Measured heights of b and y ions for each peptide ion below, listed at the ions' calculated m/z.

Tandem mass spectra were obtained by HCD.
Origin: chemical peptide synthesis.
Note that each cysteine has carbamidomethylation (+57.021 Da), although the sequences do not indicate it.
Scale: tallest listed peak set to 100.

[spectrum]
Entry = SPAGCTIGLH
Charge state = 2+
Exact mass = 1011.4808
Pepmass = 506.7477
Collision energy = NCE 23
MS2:
[156.077]=35 y1
[185.092]=35 b2
[256.129]=28 b3
[269.161]=3 y2
[313.151]=10 b4
[326.182]=17 y3
[350.676]=4 y6²⁺
[379.187]=2 y7²⁺
[414.705]=12 y8²⁺
[439.266]=7 y4
[463.232]=100 y9²⁺
[473.181]=8 b5
[540.314]=14 y5
[574.229]=3 b6
[687.313]=6 b7
[700.345]=17 y6
[744.334]=4 b8
[757.366]=56 y7
[828.403]=57 y8
[857.419]=13 b9
[925.456]=2 y9

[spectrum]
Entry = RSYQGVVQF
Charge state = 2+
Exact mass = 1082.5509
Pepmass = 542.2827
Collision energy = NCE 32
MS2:
[166.086]=29 y1
[268.135]=4 b4²⁺
[294.145]=14 y2
[296.646]=8 b5²⁺
[346.180]=6 b6²⁺
[393.213]=3 y3
[395.714]=1 b7²⁺
[407.204]=2 b3
[535.262]=11 b4
[592.284]=45 b5
[691.352]=100 b6
[790.421]=71 b7
[918.479]=27 b8

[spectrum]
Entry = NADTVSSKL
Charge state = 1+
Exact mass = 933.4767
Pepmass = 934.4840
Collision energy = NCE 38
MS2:
[186.087]=100 b2
[260.197]=28 y2
[301.114]=44 b3
[347.229]=16 y3
[402.162]=63 b4
[434.261]=27 y4
[501.230]=6 b5
[533.329]=6 y5